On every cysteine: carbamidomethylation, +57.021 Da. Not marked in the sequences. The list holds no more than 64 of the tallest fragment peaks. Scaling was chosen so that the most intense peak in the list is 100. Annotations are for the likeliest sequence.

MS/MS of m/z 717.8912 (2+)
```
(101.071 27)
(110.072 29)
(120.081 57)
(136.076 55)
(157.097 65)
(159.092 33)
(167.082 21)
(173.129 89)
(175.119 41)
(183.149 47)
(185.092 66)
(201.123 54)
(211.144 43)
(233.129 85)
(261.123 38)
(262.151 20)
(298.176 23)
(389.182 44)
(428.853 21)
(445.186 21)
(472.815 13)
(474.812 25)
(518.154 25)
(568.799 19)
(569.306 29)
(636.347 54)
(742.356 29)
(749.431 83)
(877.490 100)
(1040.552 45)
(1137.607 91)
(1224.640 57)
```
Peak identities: y1 +R 175.119; y2 +S 262.151; y5 +NFL 636.347; y6 +I 749.431; y7 +Q 877.490; y8 +Y 1040.552; y9 +P 1137.607; y9²⁺ 569.306; y10 +S 1224.640; b2 +IP 211.144; b3 +S 298.176; a2 183.149; int. PS-CO 157.097; int. PS-H2O 167.082; int. LS-CO 173.129; int. PS 185.092; int. LS 201.123; int. PY-CO 233.129; int. PY 261.123; int. PYQ 389.182; imm(Q) 101.071; imm(F) 120.081; imm(Y) 136.076
Leading candidate: IPSPYQINFLSR
Estimated probability: 99%
Alternatives: n/a
Modified residues: none; Formula: C67H103N17O18; Observed mass: 1433.768 Da; Stretches of unproven order: I1-P2, N8-L10

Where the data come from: The biological source of the sample is Rattus norvegicus. Sample conditions: method: nanoLC-MS/MS, data-dependent acquisition, label-free. Digest: trypsin.